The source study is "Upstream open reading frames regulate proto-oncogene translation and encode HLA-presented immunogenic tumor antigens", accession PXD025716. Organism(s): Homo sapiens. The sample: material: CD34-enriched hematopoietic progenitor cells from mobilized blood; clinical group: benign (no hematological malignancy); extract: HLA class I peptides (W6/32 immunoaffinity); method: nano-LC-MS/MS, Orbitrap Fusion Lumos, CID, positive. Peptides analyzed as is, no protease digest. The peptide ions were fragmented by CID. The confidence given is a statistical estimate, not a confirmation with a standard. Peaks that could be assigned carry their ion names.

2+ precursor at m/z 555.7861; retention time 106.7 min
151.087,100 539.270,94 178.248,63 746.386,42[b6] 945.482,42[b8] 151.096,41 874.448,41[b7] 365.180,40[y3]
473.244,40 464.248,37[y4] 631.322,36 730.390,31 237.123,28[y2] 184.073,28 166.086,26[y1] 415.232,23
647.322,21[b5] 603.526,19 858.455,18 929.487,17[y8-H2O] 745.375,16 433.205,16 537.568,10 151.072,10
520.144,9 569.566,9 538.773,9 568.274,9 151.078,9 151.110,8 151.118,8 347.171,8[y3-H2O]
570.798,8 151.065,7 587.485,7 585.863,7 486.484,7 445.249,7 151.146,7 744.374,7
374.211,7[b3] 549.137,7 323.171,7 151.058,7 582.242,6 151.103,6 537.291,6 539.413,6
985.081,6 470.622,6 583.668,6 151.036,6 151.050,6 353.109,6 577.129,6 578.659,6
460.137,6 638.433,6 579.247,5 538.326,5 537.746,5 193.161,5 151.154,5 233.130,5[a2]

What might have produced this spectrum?
- YPLSWVQAF - firm, 98%

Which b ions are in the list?
b3, b5, b6, b7 and b8.